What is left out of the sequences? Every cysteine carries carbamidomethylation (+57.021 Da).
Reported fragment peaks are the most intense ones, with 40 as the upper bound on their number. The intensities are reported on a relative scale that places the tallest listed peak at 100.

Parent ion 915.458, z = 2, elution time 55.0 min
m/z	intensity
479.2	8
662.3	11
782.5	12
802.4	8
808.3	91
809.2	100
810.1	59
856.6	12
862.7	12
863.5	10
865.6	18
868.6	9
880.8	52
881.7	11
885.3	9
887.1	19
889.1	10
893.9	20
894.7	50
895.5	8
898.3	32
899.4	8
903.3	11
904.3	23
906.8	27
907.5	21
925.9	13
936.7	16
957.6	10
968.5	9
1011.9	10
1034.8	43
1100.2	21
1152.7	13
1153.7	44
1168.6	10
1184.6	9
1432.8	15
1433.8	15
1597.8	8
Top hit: no reliable match

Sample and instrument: Sampled organism(s): Mus musculus. Digestion was done with trypsin. Instrument = Orbitrap Fusion ETD; fragmentation = CID. Fragment masses are of low resolution, good to about 0.5 m/z.